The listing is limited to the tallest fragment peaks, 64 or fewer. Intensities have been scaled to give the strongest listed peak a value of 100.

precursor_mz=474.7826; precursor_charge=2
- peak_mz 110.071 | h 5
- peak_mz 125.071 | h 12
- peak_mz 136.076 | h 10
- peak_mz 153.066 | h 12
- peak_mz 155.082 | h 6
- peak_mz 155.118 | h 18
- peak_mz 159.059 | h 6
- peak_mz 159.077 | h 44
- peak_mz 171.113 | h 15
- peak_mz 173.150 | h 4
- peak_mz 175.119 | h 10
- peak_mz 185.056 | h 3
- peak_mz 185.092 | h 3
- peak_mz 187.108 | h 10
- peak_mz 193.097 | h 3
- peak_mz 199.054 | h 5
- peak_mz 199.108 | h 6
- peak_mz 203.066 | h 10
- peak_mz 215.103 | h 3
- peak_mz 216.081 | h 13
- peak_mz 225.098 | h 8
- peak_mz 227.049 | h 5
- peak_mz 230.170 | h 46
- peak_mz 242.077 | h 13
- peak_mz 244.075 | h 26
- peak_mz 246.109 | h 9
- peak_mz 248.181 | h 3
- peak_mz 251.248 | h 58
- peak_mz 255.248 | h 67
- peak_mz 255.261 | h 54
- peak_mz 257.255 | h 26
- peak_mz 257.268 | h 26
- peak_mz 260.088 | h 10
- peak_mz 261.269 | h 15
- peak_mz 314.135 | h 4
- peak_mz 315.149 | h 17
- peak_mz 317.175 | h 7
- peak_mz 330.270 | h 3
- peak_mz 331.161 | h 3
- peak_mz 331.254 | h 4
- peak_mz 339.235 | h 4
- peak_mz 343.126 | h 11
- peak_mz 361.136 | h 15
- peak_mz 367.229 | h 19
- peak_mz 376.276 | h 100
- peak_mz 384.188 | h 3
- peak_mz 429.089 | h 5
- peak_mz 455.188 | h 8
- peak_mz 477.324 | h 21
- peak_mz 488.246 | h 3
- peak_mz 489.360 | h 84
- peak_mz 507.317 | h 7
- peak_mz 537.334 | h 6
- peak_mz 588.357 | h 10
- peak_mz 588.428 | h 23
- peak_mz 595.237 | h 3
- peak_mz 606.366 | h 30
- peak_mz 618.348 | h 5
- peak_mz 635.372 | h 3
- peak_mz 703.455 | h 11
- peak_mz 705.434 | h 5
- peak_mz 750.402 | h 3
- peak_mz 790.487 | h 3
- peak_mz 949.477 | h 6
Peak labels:
  159.077 b2
  230.170 whole tag
  242.077 int GSD-18
  246.109 b3
  260.088 int GSD
  343.126 b4-18
  361.136 b4
  376.276 y1
  489.360 y2
  588.428 y3
  703.455 y4
  790.487 y5
Matches: {"TGSDVLK(tmt)": "98%"}
Elemental formula: C38[13C]4H74N9[15N]O14; Monoisotopic mass: 947.5491 Da; Precursor error: +1.7 ppm; Bond coverage: 5 of 6; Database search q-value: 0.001; Precursor neutral mass: 947.551 Da

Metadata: Sample source (organism): Cyprinodon variegatus. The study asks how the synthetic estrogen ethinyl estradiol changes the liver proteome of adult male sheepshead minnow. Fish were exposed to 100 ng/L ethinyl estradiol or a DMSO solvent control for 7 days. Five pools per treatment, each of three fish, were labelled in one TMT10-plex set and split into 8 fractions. Conditions of this sample: run type: fraction series; material: liver; sex: male; TMT mix: 5 ethinyl estradiol 100 ng/L pools and 5 solvent control (DMSO) pools; time: 7 days exposure. The proteins had been digested by trypsin. Mass spectrometer: LTQ Orbitrap Elite.